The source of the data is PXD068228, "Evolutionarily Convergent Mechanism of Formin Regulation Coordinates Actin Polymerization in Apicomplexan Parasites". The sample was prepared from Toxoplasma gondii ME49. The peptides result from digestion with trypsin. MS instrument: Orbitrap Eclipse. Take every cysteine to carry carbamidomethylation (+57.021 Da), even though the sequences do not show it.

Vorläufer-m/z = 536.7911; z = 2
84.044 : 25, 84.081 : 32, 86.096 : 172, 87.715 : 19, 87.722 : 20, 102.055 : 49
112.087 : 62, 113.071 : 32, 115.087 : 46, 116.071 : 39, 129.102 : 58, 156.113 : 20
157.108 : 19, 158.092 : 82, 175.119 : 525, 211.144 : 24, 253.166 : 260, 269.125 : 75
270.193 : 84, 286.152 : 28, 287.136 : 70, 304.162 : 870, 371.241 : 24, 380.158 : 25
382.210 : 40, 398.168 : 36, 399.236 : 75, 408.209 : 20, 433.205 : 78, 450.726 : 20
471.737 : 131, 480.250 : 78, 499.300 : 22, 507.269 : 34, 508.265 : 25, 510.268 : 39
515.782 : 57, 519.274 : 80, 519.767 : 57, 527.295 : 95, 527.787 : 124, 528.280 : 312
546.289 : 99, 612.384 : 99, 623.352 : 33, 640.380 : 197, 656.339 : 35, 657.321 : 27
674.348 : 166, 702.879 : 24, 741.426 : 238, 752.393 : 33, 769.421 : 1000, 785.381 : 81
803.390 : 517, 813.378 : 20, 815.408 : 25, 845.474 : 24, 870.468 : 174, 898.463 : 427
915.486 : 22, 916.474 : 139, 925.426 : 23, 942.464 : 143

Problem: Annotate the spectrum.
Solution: 84.04 -> immonium E-H2O; 86.10 -> immonium L/I; 102.06 -> immonium E; 112.09 -> immonium R-NH3; 157.11 -> y1-H2O; 158.09 -> y1-NH3; 175.12 -> y1; 253.17 -> b2-NH3; 270.19 -> b2; 286.15 -> y2-H2O; 287.14 -> y2-NH3; 304.16 -> y2; 371.24 -> a3; 382.21 -> b3-NH3; 399.24 -> b3; 433.21 -> y3; 471.74 -> y7-NH3(2+); 480.25 -> y7(2+); 499.30 -> a4; 510.27 -> b4-NH3; 527.30 -> b4; 527.79 -> parent-H2O(2+); 528.28 -> parent-NH3(2+); 546.29 -> y4; 612.38 -> a5; 623.35 -> b5-NH3; 640.38 -> b5; 656.34 -> y5-H2O; 657.32 -> y5-NH3; 674.35 -> y5; 741.43 -> a6; 752.39 -> b6-NH3; 769.42 -> b6; 785.38 -> y6-H2O; 803.39 -> y6; 870.47 -> a7; 898.46 -> b7; 942.46 -> y7-NH3

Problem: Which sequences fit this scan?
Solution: LREQLEER (confidence 0.99)

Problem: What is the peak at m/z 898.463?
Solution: m/z: 898.463 | Ion: b7 | Description: the first 7 residues (LREQLEE), charge 1+

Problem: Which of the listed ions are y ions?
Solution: y1, y2, y3, y4, y5, y6 and y7.

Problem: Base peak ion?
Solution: m/z 769.421 corresponds to b6, i.e. the first 6 residues (LREQLE), charge 1+.

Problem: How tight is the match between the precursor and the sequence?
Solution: The calculated m/z comes out at 536.7909, for an error of +0.3 ppm.